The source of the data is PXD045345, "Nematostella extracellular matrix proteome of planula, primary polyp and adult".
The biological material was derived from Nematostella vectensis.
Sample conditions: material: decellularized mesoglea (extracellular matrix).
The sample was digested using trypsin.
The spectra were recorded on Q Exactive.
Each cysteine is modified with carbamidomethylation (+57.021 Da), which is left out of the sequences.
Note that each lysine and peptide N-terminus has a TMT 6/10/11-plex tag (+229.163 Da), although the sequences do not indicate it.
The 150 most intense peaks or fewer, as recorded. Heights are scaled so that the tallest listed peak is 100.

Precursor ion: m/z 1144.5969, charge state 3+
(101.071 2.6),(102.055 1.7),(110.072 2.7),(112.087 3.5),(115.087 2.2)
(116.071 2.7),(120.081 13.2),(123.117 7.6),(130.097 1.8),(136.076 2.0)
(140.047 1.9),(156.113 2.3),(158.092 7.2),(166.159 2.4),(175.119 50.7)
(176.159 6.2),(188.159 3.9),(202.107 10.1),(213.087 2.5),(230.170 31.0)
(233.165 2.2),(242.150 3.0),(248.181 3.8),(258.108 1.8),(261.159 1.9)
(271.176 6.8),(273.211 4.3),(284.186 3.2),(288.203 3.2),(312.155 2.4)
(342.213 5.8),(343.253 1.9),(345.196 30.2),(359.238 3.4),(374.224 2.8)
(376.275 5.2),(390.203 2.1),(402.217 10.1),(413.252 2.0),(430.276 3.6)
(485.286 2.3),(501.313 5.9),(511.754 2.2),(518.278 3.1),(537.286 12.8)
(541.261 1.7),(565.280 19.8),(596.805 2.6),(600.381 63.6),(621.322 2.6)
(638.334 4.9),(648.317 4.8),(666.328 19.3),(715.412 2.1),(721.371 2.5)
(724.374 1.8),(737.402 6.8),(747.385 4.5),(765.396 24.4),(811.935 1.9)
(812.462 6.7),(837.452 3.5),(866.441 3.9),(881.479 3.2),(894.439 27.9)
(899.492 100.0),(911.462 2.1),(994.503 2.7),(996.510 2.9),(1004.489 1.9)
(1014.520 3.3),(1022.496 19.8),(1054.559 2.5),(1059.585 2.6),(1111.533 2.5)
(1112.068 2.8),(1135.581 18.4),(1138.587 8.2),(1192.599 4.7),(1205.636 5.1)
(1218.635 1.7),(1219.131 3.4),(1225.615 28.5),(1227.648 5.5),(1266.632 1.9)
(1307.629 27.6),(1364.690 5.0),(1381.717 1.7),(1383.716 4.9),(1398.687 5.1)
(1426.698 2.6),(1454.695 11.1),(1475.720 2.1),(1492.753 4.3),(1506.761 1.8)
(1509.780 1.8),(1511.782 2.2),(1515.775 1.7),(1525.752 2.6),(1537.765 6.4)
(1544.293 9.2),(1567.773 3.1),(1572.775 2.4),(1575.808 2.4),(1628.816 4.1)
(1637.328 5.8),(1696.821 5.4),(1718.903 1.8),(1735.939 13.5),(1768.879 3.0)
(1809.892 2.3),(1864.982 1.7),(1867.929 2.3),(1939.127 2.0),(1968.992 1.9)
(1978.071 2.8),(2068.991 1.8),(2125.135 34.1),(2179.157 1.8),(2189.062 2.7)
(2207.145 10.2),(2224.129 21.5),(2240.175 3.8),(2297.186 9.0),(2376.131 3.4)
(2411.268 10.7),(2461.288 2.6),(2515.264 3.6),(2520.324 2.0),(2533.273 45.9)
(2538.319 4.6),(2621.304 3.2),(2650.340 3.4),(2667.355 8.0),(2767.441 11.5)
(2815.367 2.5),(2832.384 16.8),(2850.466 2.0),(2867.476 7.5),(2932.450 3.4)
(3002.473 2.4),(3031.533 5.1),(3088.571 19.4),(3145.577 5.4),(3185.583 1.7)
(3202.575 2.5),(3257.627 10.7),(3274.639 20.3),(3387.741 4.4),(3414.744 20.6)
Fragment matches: y1 at 175.12, y2 at 288.20, y3 at 359.24, y4 at 430.28, y5 at 501.31, y6 at 600.38, y7 at 715.41, y8 at 812.46, y9 at 899.49, y10 at 1014.52, y12 at 1225.62, y13 at 1381.72, y14 at 1509.78, y15++ at 811.94, y16 at 1735.94, y17 at 1864.98, y18 at 1978.07, y19 at 2125.14, y20 at 2240.18, y21 at 2297.19, y22++ at 1205.64, y23 at 2538.32, y24 at 2667.36, y25++ at 1383.72, y26 at 2867.48, y27++ at 1515.78, y28++ at 1544.29, b1 at 345.20, b2 at 402.22, b3 at 565.28, b4 at 666.33, b5 at 765.40, b6 at 894.44, b7 at 1022.50, b8 at 1135.58, b9 at 1192.60, b10 at 1307.63, b11 at 1454.70, b12 at 1567.77, b13 at 1696.82, b14 at 1809.89, b17 at 2207.15, b20 at 2533.27, b23 at 2832.38, b25 at 3002.47, b27++ at 1572.78, b28 at 3257.63, y1-NH3 at 158.09, y2-NH3 at 271.18, y3-NH3 at 342.21, y4-NH3 at 413.25, y9-H2O at 881.48, y10-H2O at 996.51, y11-NH3 at 1111.53, y13-NH3 at 1364.69, y14-NH3 at 1492.75, y16-NH3 at 1718.90, y19-NH3++ at 1054.56, y20-NH3++ at 1112.07, y23-H2O at 2520.32, y24-NH3 at 2650.34, y26-NH3 at 2850.47, y27-H2O++ at 1506.76, b4-H2O at 648.32, b5-H2O at 747.39, b7-H2O at 1004.49, b20-H2O at 2515.26, b23-NH3 at 2815.37, a2 at 374.22, a3 at 537.29, a4 at 638.33, a5 at 737.40, a6 at 866.44, a7 at 994.50, a11 at 1426.70, a17 at 2179.16, precursor-H2O+++ at 1138.59, int PD at 213.09, int FI-CO at 233.17, int QL at 242.15, int EQ at 258.11, int FI at 261.16, int PDV at 312.16, int FIE at 390.20, immonium Q at 101.07, immonium E at 102.06, immonium R-NH3 at 112.09, immonium F at 120.08, immonium Y at 136.08, tag ion at 230.17
Rank 1: DGYTVEQLGDFIELLQRPNDSPDVAAALR, very high
Molecular formula: C148[13C]4H240N39[15N]O50; Calculated mass: 3430.7572 Da; Mass error: +3.4 ppm; Cleavages seen: 27 of 28; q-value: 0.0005; Protein: VWFA domain-containing protein (NEMVEDRAFT_v1g207953, A7S7E3); Measured neutral mass: 3430.769 Da